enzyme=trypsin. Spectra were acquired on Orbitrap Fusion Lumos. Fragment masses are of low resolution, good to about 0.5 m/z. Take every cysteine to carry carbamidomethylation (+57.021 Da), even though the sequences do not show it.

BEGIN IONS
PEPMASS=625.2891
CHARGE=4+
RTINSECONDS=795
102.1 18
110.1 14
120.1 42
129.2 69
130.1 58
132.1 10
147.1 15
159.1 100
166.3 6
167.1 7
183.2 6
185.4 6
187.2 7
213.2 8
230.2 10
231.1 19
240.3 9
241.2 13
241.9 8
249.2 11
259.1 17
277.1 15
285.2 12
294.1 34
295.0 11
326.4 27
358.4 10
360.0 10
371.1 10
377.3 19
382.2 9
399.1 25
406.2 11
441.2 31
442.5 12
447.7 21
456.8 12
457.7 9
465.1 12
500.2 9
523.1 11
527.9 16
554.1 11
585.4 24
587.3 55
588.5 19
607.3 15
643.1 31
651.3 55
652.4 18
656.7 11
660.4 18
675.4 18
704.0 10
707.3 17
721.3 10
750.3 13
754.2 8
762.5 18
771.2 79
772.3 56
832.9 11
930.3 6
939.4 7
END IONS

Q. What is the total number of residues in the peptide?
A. Residues: 20.

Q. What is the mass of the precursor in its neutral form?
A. Applying (m/z − 1.00728) × 4 yields 2497.127 Da.

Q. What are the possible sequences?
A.
1. GGFHEDQWEEEFDKIPLFM[Oxidation]K: 99%

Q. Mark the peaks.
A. y1 (147.1); y2 (294.1); y3 (441.2); y5 (651.3); y11++ (707.3); b4 (399.1); b6 (643.1); b7 (771.2); y1-H2O (129.2); y2-NH3 (277.1); y12-H2O++ (762.5); b7-NH3 (754.2); b8-H2O (939.4); a5 (500.2); H immonium (110.1); F immonium (120.1); W immonium (159.1); y5 isotope (652.4)

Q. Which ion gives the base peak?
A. For m/z 159.1, the assignment is W immonium: the immonium ion of tryptophan.

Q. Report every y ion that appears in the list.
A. y1, y2, y3, y5 and y11.

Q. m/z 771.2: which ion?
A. The identity of the m/z 771.2 peak is b7: the first 7 residues (GGFHEDQ), charge 1+.

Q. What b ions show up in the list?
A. b4, b6 and b7.